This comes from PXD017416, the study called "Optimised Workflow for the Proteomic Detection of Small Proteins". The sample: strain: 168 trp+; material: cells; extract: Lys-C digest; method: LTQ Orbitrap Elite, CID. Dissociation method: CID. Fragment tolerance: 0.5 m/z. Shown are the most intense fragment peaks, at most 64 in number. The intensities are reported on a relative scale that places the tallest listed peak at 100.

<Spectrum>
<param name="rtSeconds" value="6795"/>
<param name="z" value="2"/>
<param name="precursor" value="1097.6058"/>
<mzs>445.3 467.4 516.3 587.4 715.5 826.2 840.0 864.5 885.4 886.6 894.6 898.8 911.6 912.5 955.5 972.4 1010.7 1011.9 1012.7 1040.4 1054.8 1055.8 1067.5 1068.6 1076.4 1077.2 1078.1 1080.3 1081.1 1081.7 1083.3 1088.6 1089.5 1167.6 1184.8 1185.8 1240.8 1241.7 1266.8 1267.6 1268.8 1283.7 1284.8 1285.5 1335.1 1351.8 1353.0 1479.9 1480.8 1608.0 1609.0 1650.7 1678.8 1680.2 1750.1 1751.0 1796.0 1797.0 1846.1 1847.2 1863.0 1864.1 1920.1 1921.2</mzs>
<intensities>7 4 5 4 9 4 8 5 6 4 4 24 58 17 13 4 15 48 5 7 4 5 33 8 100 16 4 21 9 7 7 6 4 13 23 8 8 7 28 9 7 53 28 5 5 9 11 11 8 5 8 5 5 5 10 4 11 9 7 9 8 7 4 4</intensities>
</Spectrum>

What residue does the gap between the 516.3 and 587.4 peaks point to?
The distance between the peaks is 71.1, which fits the residue mass of alanine (A), 71.0.

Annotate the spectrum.
- 445.3: y4
- 516.3: y5 +A
- 587.4: y6 +A
- 715.5: y7 +Q
- 911.6: y9 +PV
- 1010.7: y10 +V
- 1796.0: y16
- 898.8: y16^2+
- 955.5: y17^2+ +I
- 1011.9: y18^2+ +L
- 1055.8: b8
- 1184.8: b9 +E
- 1283.7: b10 +V
- 1479.9: b12 +PV
- 1608.0: b13 +Q
- 1678.8: b14 +A
- 840.0: b14^2+
- 1750.1: b15 +A
- 1863.0: b16 +I
- 1920.1: b17 +G
- 894.6: y9-NH3
- 1167.6: b9-NH3
- 1266.8: b10-NH3
- 1846.1: b16-NH3
- 1088.6: precursor-H2O^2+
- 912.5: y9 M+1
- 1185.8: b9 M+1
- 1267.6: b10-NH3 M+1
- 1284.8: b10 M+1
- 1480.8: b12 M+1
- 1751.0: b15 M+1
- 1797.0: y16 M+1
- 1847.2: b16-NH3 M+1
- 1864.1: b16 M+1
- 1921.2: b17 M+1

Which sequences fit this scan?
[+43.0058]-ELIPRQQFEVPVQAAIGQK (confidence 85%)

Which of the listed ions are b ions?
b8, b9, b10, b12, b13, b14, b15, b16 and b17.

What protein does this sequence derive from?
Elongation factor 4 (lepA, P37949), residues 528 to 546.